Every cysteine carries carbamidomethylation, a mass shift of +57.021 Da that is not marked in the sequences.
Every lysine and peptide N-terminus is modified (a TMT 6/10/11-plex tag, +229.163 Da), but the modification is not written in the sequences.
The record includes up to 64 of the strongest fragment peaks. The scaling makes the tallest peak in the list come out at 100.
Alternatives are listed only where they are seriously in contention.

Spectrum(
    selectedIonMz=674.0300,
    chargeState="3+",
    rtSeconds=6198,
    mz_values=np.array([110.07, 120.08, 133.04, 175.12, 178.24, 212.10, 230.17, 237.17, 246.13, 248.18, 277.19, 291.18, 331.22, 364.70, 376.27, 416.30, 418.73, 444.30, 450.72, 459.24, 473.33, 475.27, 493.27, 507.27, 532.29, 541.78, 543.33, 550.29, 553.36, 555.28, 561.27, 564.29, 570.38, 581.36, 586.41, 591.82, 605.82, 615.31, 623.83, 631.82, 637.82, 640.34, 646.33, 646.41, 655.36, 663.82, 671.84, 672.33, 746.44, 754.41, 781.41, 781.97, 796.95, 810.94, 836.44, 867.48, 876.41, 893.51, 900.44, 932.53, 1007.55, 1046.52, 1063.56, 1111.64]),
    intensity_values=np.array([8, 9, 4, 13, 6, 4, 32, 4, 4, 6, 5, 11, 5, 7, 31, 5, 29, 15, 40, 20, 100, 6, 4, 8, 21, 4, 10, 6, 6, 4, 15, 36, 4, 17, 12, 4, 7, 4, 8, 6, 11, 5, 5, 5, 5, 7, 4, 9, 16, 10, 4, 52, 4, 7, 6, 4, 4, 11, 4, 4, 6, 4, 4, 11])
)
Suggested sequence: TIHM[+15.9949]GDLNFCLPK
Match probability: 0.99
Monoisotopic mass: 2019.0687 Da; Bonds covered: 11 of 12; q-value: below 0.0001; Protein: EGF-like domain-containing protein (LRP2, A0ABI8A380); Position in protein: 3499-3511
Assignments: imm H = 110.07 | imm F = 120.08 | imm C(cam) = 133.04 | cleaved tag = 230.17 | y2++ = 237.17 | b3++ = 291.18 | b1 = 331.22 | b4++ = 364.70 | y1 = 376.27 | a2 = 416.30 | b2 = 444.30 | b6++ = 450.72 | y2 = 473.33 | b7++ = 507.27 | a3 = 553.36 | b8-H2O++ = 555.28 | b8++ = 564.29 | b3 = 581.36 | y3 = 586.41 | b9++ = 637.82 | y4 = 746.44 | b6-CH4SO = 836.44 | y5 = 893.51 | b6 = 900.44 | y6 = 1007.55 | b8-CH4SO = 1063.56

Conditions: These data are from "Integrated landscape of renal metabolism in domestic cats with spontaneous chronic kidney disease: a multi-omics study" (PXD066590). The biological material was derived from Felis catus. Sample details: material: kidney cortex. Digestion of the proteins employed trypsin. Data were collected on Orbitrap Fusion Lumos.